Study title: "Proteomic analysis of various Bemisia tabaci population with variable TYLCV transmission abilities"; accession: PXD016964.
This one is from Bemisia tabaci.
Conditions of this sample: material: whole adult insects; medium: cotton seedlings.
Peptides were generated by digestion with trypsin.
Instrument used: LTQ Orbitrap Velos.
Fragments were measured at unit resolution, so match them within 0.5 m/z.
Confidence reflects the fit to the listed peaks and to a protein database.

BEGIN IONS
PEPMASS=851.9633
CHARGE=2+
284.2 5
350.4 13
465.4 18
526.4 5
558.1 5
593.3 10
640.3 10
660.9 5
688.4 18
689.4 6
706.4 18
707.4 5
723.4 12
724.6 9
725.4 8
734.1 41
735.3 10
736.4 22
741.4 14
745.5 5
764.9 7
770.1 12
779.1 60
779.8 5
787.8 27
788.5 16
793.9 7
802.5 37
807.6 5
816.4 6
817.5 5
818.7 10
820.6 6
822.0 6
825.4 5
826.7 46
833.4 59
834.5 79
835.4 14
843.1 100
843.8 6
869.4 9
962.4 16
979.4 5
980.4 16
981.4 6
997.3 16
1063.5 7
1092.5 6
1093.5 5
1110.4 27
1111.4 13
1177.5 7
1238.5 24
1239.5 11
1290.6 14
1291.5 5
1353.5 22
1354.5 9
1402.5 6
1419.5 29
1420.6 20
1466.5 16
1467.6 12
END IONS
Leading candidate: VHLDKLQQTNLEHK - 0.99
Explained intensity: 69%
Bond coverage: 13 of 13
Order not shown by the fragments: none
Matched peaks:
284.2  y2
526.4  y4
593.3  b5
640.3  y5
688.4  b6-H2O
706.4  b6
707.4  b6 iso1
723.4  y6-H2O
734.1  y12++
741.4  y6
779.1  b13++
802.5  y13++
816.4  b7-H2O
834.5  b7
835.4  b7 iso1
843.1  precursor-H2O++
869.4  y7
962.4  b8
979.4  y8-H2O
980.4  y8-NH3
981.4  y8-NH3 iso1
997.3  y8
1063.5  b9
1092.5  y9-H2O
1110.4  y9
1111.4  y9 iso1
1177.5  b10
1238.5  y10
1239.5  y10 iso1
1290.6  b11
1291.5  b11 iso1
1353.5  y11
1354.5  y11 iso1
1402.5  b12-NH3
1419.5  b12
1420.6  b12 iso1
1466.5  y12
1467.6  y12 iso1